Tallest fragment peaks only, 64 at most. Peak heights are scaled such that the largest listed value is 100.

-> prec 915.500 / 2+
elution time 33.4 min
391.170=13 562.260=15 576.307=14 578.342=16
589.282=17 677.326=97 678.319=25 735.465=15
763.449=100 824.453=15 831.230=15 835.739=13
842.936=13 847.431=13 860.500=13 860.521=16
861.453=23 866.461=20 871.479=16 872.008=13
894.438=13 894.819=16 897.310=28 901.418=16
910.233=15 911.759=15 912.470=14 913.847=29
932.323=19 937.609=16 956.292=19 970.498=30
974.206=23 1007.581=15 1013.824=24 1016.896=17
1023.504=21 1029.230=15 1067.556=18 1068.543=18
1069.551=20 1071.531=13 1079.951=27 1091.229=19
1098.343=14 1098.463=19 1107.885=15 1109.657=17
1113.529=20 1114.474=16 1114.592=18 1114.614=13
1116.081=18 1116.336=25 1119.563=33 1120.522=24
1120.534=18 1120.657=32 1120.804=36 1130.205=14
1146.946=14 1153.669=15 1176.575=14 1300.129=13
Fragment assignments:
mz,ion
677.326,y6
970.498,y9 +PPV
1067.556,y10 +P
763.449,b7
860.500,b8 +P
1153.669,b11 +PPV
562.260,y5-18
Peptide: VPERAPLPPPVPSQFQA
Posterior probability: 60%
Observed mass: 1828.985 Da

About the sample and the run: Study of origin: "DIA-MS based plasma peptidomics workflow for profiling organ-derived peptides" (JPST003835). The analysed material came from Mus musculus. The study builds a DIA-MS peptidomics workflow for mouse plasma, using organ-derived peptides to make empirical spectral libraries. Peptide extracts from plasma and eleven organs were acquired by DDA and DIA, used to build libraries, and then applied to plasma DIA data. Sample conditions: material: hippocampus; extract: endogenous peptide extract. The experiment did not involve protease digestion of the sample. Instrument | timsTOF HT.